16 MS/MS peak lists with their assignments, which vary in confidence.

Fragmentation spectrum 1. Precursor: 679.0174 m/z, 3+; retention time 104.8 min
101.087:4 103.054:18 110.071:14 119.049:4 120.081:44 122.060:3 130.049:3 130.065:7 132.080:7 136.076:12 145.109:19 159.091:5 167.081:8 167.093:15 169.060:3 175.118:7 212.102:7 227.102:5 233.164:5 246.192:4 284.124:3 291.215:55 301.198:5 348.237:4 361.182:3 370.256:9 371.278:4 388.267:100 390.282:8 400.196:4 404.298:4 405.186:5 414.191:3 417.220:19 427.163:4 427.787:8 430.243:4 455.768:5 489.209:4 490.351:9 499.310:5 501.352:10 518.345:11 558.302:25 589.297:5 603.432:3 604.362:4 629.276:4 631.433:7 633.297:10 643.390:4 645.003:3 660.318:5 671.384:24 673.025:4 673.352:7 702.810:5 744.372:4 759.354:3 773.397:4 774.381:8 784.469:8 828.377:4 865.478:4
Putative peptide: [iTRAQ4plex]-ILFIFIDSDH[Carbamidomethyl]TDNQR (0.70)
Matched peaks: imm F (120.081); whole tag (145.109); y3 (417.220); imm H (110.071); b3 (518.345); y5 (633.297); a3 (490.351); y1 (175.118); b4 (631.433); y6-H2O++ (405.186); y11++ (702.810); y3-NH3 (400.196); y10++ (629.276); b2 (371.278); a4 (603.432); y6++ (414.191); y12++ (759.354)

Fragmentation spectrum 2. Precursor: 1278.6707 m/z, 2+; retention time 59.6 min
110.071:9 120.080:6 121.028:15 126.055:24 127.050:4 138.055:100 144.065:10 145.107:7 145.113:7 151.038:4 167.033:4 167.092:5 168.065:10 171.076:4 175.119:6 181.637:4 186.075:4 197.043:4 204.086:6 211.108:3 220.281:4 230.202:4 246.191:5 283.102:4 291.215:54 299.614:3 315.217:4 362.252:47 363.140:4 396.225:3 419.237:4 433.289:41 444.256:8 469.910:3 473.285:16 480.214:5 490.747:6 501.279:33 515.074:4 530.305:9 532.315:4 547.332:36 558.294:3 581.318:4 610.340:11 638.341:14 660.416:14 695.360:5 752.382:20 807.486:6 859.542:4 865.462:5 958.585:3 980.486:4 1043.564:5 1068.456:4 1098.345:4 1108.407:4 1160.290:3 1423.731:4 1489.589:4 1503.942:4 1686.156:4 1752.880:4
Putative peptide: [iTRAQ4plex]-LGEH[Carbamidomethyl]NIDVLEGNEQFINAAK[iTRAQ4plex] (0.40); alternatively [iTRAQ4plex]-LGE[Carbamidomethyl]HNIDVLEGNEQFINAAK[iTRAQ4plex] (0.30)
Matched peaks (first sequence): y1 (291.215); y2 (362.252); y3 (433.289); y4 (547.332); b5 (752.382); y5 (660.416); b4 (638.341); a4 (610.340); imm H (110.071); y4-NH3 (530.305); b3 (444.256); imm F (120.080); y6 (807.486); b6 (865.462); b2 (315.217); a1 (230.202); b7 (980.486)

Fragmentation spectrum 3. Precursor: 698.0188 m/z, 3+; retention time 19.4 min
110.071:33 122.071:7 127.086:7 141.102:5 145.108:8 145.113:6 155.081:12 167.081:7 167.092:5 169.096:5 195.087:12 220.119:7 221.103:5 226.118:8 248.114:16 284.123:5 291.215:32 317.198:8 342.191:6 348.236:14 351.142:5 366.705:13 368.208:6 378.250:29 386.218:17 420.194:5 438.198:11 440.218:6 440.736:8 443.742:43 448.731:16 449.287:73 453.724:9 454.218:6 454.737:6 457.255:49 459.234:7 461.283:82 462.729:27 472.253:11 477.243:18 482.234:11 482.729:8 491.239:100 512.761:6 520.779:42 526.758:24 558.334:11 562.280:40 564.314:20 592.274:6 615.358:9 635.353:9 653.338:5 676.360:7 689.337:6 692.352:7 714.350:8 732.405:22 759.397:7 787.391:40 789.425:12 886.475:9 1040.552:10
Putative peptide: [iTRAQ4plex]-ATC[Propionamide]APQHGAPGPGPADASK[iTRAQ4plex] (0.75)
Matched peaks: b3 (491.239); y3 (449.287); y8++ (443.742); y10++ (520.779); b4 (562.280); b6 (787.391); imm H (110.071); y1 (291.215); y2 (378.250); b7++ (462.729); b9++ (526.758); y6 (732.405); y4 (564.314); y6++ (366.705); int PG (155.081); int HG (195.087); y7 (789.425); y9++ (472.253); b8-H2O++ (482.234); int PGPAD (438.198); y10 (1040.552); y8 (886.475); b7-H2O++ (453.724); y5 (635.353); b2 (317.198); b8-NH3++ (482.729); int PQ (226.118); int PG-CO (127.086); precursor-NH3+++ (692.352); a6 (759.397); b7-NH3++ (454.218); y13++ (653.338); int AP-CO (141.102); int PAD (284.123); int HG-CO (167.092); int AP (169.096)

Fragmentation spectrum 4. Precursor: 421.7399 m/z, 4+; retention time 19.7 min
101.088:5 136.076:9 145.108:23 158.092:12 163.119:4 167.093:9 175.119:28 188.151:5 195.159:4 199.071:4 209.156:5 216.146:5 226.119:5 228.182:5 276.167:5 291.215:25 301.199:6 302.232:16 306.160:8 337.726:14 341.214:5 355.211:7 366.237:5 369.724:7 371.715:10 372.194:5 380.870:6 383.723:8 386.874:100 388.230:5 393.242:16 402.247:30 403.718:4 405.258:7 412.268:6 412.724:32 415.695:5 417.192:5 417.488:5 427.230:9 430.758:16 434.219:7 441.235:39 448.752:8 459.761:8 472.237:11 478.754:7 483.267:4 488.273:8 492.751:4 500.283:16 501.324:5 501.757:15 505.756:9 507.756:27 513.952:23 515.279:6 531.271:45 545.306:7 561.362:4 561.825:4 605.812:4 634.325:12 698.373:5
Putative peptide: [iTRAQ4plex]-K[iTRAQ4plex]YEDE[Carbamidomethyl]INK[iTRAQ4plex]R (0.35); alternatively [iTRAQ4plex]-K[iTRAQ4plex]YE[Carbamidomethyl]DEINK[iTRAQ4plex]R (0.30); alternatively [iTRAQ4plex]-K[iTRAQ4plex]YED[Carbamidomethyl]EINK[iTRAQ4plex]R (0.10)
Matched peaks (first sequence): b4++ (412.724); y1 (175.119); whole tag (145.108); y5++ (430.758); y4++ (337.726); y1-NH3 (158.092); y8++ (634.325); b5++ (505.756); imm Y (136.076); y6++ (488.273); b3++ (355.211); precursor-NH3++++ (417.488); b1++ (209.156); b4-H2O++ (403.718); y3 (561.362)

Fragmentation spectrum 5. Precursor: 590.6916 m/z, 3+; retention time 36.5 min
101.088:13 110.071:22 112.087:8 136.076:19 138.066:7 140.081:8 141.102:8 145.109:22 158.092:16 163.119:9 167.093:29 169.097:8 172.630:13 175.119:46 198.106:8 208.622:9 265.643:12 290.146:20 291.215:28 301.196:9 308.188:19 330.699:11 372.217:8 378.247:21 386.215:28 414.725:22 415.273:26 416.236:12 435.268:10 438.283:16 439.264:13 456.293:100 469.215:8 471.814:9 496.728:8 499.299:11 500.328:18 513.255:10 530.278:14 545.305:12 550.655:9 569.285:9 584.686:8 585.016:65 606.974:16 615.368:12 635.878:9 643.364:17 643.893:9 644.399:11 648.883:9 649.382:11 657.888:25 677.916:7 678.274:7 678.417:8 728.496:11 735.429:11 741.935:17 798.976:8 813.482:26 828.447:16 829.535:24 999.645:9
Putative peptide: [iTRAQ4plex]-RDNIQGITK[iTRAQ4plex]PAIR (0.99)
Calculated monoisotopic mass: 1769.0515 Da | Precursor error: +0.8 ppm | Bond coverage: 11 of 12 | Specificity: one end was not made by the enzyme | Order taken from the database: P10-A11
Matched peaks: y4 (456.293); precursor-NH3+++ (585.016); y1 (175.119); b5++ (386.215); y6++ (415.273); b9++ (657.888); y6 (829.535); b6++ (414.725); whole tag (145.109); y8++ (500.328); b4 (643.364); b11++ (741.935); b6 (828.447); y1-NH3 (158.092); y4-H2O (438.283); b3 (530.278); y4-NH3 (439.264); a4 (615.368); b2 (416.236); b3++ (265.643); b9-NH3++ (649.382); y5 (728.496); y12++ (735.429); b3-NH3 (513.255); y7++ (471.814); b9-H2O++ (648.883); y8 (999.645); b2++ (208.622); int PA-CO (141.102); imm R-NH3 (112.087); int PA (169.097); precursor-H2O+++ (584.686); y11++ M+1 (678.417); y11++ (677.916)

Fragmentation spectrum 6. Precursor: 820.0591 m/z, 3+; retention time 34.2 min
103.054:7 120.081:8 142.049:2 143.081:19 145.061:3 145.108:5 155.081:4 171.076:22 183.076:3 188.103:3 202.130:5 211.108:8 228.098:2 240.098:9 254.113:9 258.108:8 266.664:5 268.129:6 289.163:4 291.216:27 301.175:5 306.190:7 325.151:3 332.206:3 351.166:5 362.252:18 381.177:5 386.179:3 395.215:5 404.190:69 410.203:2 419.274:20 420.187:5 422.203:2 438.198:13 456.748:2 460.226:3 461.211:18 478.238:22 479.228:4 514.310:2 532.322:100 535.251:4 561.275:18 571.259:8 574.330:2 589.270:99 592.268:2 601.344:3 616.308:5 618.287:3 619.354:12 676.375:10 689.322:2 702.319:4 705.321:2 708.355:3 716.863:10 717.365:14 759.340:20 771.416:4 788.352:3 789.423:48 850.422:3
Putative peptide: [iTRAQ4plex]-GSDGQP[Oxidation]GPP[Oxidation]GPP[Oxidation]GTAGFP[Oxidation]GSP[Oxidation]GAK[iTRAQ4plex] (0.65)
Matched peaks: y4 (532.322); b5 (589.270); b3 (404.190); y7 (789.423); y1 (291.216); int P[Oxidation]G (171.076); b7 (759.340); y3 (419.274); int P[Oxidation]G-CO (143.081); b4 (461.211); y2 (362.252); a5 (561.275); y14++ M+1 (717.365); int P[Oxidation]GPP[Oxidation]G (438.198); y5 (619.354); y14++ (716.863); y6 (676.375); int P[Oxidation]GS-H2O (240.098); int PP[Oxidation] (211.108); imm F (120.081); b5-H2O (571.259); int P[Oxidation]GS (258.108); int P[Oxidation]GP (268.129); y7++ (395.215); int P[Oxidation]GPP[Oxidation] (381.177); y4++ (266.664); whole tag (145.108); y5-H2O++ (301.175); b1 (202.130); b2 (289.163); b6 (702.319); y7-H2O (771.416); int GP (155.081); int P[Oxidation]GPP[Oxidation]GP (535.251); y5-H2O (601.344); b3-H2O (386.179); int GPP[Oxidation]G (325.151); y14-NH3++ (708.355); int GS (145.061); y17++ (850.422); y4-H2O (514.310)

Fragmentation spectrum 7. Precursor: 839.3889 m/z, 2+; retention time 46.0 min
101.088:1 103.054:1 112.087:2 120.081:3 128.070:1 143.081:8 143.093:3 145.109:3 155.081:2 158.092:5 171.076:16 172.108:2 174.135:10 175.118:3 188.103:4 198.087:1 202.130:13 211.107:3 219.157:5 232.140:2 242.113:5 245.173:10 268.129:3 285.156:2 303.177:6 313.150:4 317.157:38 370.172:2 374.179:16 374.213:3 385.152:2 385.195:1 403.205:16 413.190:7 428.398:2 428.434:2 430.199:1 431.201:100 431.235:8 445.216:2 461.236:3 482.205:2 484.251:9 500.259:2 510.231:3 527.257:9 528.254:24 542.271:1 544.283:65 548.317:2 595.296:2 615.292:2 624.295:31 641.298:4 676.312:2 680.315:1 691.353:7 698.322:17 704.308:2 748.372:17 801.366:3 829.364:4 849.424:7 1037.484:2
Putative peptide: [iTRAQ4plex]-GDGGPP[Oxidation]GMTGFP[Oxidation]GAAGR (0.75)
Matched peaks: b4 (431.201); y6 (544.283); b2 (317.157); y13++ (624.295); b5 (528.254); y8 (748.372); b7 (698.322); int P[Oxidation]G (171.076); b3 (374.179); a4 (403.205); b1 (202.130); a1 (174.135); y6-NH3 (527.257); y5 (431.235); int AA (143.081); y9 (849.424); y7 (691.353); b4-H2O (413.190); y3 (303.177); int P[Oxidation]GA (242.113); y1-NH3 (158.092); b6 (641.298); int P[Oxidation]GAA (313.150); b8 (829.364); y1 (175.118); int PP[Oxidation] (211.107); a8 (801.366); imm F (120.081); whole tag (145.109); int GPP[Oxidation] (268.129); y4 (374.213); y13-H2O++ (615.292); int GP (155.081); int P[Oxidation]GAAG (370.172); imm R-NH3 (112.087); y2 (232.140); y11 (1037.484); a5 (500.259); b7-H2O (680.315)

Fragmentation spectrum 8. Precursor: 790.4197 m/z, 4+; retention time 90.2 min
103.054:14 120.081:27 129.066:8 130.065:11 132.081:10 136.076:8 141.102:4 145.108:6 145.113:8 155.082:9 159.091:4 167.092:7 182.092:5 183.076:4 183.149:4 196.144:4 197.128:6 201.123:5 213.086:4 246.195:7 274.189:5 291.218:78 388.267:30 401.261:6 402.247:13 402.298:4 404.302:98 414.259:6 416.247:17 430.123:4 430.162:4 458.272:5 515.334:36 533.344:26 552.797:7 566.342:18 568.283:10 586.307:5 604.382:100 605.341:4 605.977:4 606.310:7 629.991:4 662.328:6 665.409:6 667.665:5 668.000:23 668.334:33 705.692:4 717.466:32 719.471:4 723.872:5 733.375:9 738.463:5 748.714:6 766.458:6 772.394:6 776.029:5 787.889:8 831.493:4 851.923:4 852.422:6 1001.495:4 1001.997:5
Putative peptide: [iTRAQ4plex]-K[iTRAQ4plex]LEGDASDFH[Carbamidomethyl]EQIADLQAQIAELK[iTRAQ4plex] (0.55); alternatively [iTRAQ4plex]-K[iTRAQ4plex]LEGDASDFHE[Carbamidomethyl]QIADLQAQIAELK[iTRAQ4plex] (0.15)
Matched peaks (first sequence): y4 (604.382); y2 (404.302); y1 (291.218); y3-H2O (515.334); b15+++ M+1 (668.334); y5 (717.466); imm F (120.081); y3 (533.344); b15+++ (668.000); b5++ (416.247); b12+++ (568.283); b11++ (787.889); b13+++ M+1 (606.310); b8++ (552.797); b12++ M+1 (852.422); y6-H2O++ (414.259); b15++ M+1 (1001.997); y1-NH3 (274.189); b12++ (851.923); b5 (831.493); b16+++ (705.692); b13+++ (605.977); b15++ (1001.495)

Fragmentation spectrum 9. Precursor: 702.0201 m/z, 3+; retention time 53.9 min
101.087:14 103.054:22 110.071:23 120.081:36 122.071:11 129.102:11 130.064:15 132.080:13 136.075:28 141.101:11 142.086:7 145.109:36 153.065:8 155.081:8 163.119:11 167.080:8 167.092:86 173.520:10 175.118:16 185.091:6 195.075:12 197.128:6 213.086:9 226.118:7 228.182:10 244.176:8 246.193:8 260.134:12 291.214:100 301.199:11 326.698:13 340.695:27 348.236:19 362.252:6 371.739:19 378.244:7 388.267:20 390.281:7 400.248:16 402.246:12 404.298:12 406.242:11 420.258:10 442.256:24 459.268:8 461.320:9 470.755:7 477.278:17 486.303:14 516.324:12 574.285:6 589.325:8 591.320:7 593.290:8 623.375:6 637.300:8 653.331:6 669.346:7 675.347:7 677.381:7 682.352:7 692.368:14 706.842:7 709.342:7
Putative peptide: [iTRAQ4plex]-VIEH[Carbamidomethyl]IM[Oxidation]EDLDTNADK[iTRAQ4plex] (0.75)
Matched peaks: y1 (291.214); whole tag (145.109); b4++ (340.695); imm H (110.071); y3 (477.278); y5 (692.368); b3 (486.303); y2 (406.242); y3-H2O (459.268); b1 (244.176); y5-NH3 (675.347); b10++ (706.842); b6++ (470.755); y4 (591.320)

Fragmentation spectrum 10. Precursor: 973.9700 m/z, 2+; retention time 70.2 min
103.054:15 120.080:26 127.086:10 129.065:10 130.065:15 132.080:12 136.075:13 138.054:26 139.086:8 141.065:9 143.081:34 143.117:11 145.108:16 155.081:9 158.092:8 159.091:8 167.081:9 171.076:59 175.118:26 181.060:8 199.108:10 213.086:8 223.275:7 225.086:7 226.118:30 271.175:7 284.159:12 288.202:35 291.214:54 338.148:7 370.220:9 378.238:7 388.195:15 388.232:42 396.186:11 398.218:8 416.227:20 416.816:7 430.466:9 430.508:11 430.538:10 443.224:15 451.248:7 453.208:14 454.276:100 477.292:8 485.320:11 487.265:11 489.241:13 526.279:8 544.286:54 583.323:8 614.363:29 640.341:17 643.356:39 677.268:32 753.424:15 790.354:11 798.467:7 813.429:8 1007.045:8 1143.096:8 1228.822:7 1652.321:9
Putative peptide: [iTRAQ4plex]-Q[Deamidated]NC[Carbamidomethyl]ELFEQLGEYK[iTRAQ4plex] (0.50); alternatively [iTRAQ4plex]-QN[Deamidated]C[Carbamidomethyl]ELFEQLGEYK[iTRAQ4plex] (0.50)
Matched peaks (first sequence): y2 (454.276); y1 (291.214); b4 (677.268); imm F (120.080); y4 (640.341); whole tag (145.108); y5 (753.424); b2 (388.195); imm Y (136.075); b5 (790.354); y3 (583.323)

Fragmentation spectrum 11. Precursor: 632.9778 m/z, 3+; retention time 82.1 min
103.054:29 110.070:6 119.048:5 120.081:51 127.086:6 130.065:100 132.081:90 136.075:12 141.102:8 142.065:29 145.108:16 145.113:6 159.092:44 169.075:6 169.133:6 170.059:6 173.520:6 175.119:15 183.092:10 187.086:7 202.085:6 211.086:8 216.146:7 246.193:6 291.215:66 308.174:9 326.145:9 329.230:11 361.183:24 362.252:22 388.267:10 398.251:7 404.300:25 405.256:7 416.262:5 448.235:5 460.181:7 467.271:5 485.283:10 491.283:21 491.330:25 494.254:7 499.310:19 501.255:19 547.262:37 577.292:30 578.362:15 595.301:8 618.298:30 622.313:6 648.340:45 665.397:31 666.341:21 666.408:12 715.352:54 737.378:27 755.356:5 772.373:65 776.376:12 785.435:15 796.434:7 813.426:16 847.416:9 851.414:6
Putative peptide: [iTRAQ4plex]-YWTAANSWGPAWGER picked at isotope +1 (0.90)
Calculated monoisotopic mass: 1894.8873 Da | Bond coverage: 12 of 14 | Order taken from the database: S7-W8, G13-E14
Matched peaks: y7 (772.373); y6 (715.352); imm W (159.092); y4 (547.262); b3-H2O (577.292); y5 (618.298); b5 (737.378); y3 (361.183); b4 (666.341); whole tag (145.108); y1 (175.119); imm Y (136.075); b1 (308.174); b3 (595.301); b2 (494.254); b6 (851.414); y7-NH3 (755.356)

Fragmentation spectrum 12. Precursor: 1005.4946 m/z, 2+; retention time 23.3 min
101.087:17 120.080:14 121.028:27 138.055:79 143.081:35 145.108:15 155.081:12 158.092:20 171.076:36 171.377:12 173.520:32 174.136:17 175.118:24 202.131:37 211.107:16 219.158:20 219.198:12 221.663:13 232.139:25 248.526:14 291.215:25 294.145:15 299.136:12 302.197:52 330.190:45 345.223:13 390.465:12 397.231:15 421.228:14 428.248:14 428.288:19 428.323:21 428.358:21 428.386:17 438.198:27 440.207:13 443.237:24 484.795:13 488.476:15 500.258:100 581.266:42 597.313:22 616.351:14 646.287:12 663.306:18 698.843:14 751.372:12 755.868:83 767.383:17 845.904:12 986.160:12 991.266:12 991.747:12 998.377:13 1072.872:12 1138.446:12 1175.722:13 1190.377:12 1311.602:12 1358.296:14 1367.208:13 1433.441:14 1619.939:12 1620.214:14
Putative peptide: [iTRAQ4plex]-GQP[Oxidation]GPP[Oxidation]GPQGPP[Oxidation]GIGYEGR (0.65); alternatively [iTRAQ4plex]-GQP[Oxidation]GPP[Oxidation]GP[Oxidation]QGPPGIGYEGR (0.05)
Matched peaks (first sequence): b4 (500.258); y15++ (755.868); a2 (302.197); b2 (330.190); y5 (581.266); b1 (202.131); int P[Oxidation]GPP[Oxidation]G (438.198); y2 (232.139); b3 (443.237); y1 (175.118); b5 (597.313); y1-NH3 (158.092); a1 (174.136); b7 (767.383); whole tag (145.108); int QP[Oxidation]G (299.136); y7 (751.372)

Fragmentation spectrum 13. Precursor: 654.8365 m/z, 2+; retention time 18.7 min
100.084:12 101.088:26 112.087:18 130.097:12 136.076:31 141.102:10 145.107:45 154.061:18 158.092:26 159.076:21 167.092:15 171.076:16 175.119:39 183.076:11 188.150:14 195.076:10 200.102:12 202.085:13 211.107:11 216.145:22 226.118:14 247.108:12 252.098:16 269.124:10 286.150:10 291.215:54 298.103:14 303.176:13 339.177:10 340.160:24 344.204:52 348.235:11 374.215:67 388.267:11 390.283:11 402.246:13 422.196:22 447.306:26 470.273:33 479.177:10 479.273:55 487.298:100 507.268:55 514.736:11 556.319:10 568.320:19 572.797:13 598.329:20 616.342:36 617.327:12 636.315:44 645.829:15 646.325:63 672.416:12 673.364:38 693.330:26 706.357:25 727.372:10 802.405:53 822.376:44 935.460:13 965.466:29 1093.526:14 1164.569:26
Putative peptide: [iTRAQ4plex]-AQYE[Carbamidomethyl]EIAQR (0.65); alternatively [iTRAQ4plex]-AQYEE[Carbamidomethyl]IAQR (0.10)
Matched peaks (first sequence): y4 (487.298); y3 (374.215); precursor-NH3++ (646.325); b3 (507.268); a3 (479.273); y6 (802.405); b2 (344.204); whole tag (145.107); b5 (822.376); y1 (175.119); y5 (616.342); y4-NH3 (470.273); imm Y (136.076); y7 (965.466); y1-NH3 (158.092); b4 (693.330); b1 (216.145); y5-H2O (598.329); imm R-NH3 (112.087); precursor-H2O++ (645.829); a1 (188.150); y8 (1093.526); b6 (935.460); y2 (303.176); int AQ (200.102); int YE[Carbamidomethyl]E (479.177); y2-NH3 (286.150)

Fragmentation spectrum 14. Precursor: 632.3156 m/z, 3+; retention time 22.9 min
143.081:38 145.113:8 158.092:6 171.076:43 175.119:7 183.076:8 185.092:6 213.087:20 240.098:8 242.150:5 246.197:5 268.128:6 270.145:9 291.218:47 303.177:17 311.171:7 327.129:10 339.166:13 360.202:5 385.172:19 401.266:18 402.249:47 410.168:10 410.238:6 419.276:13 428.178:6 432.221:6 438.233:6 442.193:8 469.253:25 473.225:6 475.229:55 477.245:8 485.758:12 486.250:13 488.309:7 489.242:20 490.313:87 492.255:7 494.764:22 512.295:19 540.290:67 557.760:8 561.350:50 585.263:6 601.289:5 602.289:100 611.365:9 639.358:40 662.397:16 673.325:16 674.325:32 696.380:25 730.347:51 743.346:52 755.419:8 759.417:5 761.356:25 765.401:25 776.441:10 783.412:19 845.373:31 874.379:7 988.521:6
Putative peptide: [iTRAQ4plex]-NTDQATMPDNTAAQK[iTRAQ4plex] picked at isotope +1 (0.99)
Calculated monoisotopic mass: 1892.9142 Da | Bond coverage: 10 of 14 | Order taken from the database: N1-T2, Q4-A5, T6-M7, P8-D9
Matched peaks: y3 (490.313); b3 (475.229); y4 (561.350); y1 (291.218); y2-NH3 (402.249); int AA (143.081); b5 (674.325); y8++ (494.764); int PD (213.087); y2-H2O (401.266); y5 (662.397); y8-NH3++ (486.250); y2 (419.276); y8-H2O++ (485.758); int PDN (327.129); y6 (776.441); int PDNT (428.178); int PD-CO (185.092); y8 (988.521); y6-NH3 (759.417); b2 (360.202)

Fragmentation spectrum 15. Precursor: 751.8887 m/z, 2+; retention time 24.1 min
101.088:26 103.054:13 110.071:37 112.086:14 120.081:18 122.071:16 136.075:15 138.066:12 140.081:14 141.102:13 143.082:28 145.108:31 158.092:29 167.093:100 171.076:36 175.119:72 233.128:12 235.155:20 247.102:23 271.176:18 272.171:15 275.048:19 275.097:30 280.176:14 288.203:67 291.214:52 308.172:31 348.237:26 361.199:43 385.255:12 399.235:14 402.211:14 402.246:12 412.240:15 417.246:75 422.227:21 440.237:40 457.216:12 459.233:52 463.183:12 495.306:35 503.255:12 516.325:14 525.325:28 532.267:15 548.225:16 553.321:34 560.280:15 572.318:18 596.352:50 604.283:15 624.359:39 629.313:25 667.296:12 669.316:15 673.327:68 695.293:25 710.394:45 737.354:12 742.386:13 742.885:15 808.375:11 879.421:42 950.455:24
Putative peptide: [iTRAQ4plex]-TH[Carbamidomethyl]LAPYSDELR (0.90)
Calculated monoisotopic mass: 1501.7647 Da | Precursor error: -1.2 ppm | Bond coverage: 8 of 10 | Order taken from the database: P5-S7
Matched peaks: y3 (417.246); y1 (175.119); y2 (288.203); y7 (879.421); b2 (440.237); b4 (624.359); imm H (110.071); b3 (553.321); whole tag (145.108); y1-NH3 (158.092); a3 (525.325); y10++ (629.313); y8 (950.455); b2-H2O (422.227); y2-NH3 (271.176); precursor-H2O++ (742.885); y4 (532.267); a2 (412.240); imm Y (136.075); imm R-NH3 (112.086); y3-H2O (399.235); int PYSD (463.183)

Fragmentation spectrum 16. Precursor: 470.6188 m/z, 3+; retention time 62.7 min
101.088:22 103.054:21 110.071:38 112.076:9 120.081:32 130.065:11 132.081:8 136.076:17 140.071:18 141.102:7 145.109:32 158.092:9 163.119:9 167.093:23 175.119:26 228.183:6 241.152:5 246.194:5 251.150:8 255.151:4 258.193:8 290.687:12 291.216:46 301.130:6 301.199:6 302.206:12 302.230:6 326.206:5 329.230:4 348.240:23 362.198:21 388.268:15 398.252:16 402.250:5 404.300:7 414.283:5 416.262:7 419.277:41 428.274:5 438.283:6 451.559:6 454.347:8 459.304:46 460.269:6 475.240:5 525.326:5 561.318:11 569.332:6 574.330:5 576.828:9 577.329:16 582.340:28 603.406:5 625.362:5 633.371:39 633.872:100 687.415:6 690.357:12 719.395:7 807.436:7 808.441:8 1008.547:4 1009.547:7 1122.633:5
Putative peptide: none found

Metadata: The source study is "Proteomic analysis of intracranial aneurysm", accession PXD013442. Sampled organism(s): Homo sapiens. Conditions of this sample: material: brain vessel tissue; groups in itraq mix: control and three intracranial aneurysm subgroups (pooled). Proteins were digested with trypsin. Instrument used: LTQ Orbitrap. Fragmentation used: HCD.